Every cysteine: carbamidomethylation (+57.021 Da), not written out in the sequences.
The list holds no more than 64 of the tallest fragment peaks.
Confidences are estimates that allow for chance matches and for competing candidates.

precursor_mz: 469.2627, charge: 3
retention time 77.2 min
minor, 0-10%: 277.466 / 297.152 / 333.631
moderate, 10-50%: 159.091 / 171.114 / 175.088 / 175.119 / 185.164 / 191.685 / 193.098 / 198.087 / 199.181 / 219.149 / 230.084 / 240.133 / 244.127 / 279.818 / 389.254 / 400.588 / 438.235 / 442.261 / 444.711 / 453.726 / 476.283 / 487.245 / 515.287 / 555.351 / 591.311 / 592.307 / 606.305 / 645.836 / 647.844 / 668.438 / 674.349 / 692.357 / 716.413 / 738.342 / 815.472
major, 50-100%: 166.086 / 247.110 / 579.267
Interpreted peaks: {"555.351": "b5", "591.311": "y5", "175.119": "y1", "815.472": "b7", "442.261": "b4", "738.342": "y6", "389.254": "y3", "476.283": "y4", "244.127": "b2", "668.438": "b6", "674.349": "y6-CH4SO"}
Proposed sequence: KDVVILM[+15.9949]DSLTR
Confidence: 0.99
Alternative assignments: n/a
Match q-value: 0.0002
Species: Aquifex aeolicus
Observed mass: 1404.766 Da
Residues the ladder does not order: K1-D2, L10-T11

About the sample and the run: The sample was sourced from Aquifex aeolicus. Recorded for this sample: strain: VF5; material: cells; medium: SME mineral medium with H2/CO2 and thiosulfate; time: late exponential phase; extract: soluble fraction. The digest was prepared with trypsin. MS instrument: Q Exactive | fragmentation: HCD.